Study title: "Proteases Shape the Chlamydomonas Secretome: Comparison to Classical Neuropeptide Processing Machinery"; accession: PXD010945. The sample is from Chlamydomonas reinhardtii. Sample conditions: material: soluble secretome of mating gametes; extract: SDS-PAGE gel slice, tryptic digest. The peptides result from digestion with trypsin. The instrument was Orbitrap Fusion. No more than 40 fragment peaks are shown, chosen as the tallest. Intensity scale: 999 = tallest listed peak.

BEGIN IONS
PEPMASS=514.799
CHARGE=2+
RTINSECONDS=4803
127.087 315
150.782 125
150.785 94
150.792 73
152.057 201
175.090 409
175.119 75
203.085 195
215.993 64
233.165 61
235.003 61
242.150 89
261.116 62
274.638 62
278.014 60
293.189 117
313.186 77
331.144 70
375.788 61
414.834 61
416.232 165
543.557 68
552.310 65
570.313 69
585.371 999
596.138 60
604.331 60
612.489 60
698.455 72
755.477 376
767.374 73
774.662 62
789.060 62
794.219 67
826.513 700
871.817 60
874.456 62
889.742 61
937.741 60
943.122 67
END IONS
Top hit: AMAGLPVTIR (confidence 99%)
Mods: none | Formula: C45H81N13O12S | Calculated mass: 1027.5848 Da | Matched intensity: 55% | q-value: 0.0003
Ions assigned:
m/z 585.371: y5
m/z 826.513: y8
m/z 175.090: a2
m/z 755.477: y7
m/z 203.085: b2
m/z 293.189: y5++
m/z 242.150: internal AGL
m/z 175.119: y1
m/z 698.455: y6
m/z 331.144: b4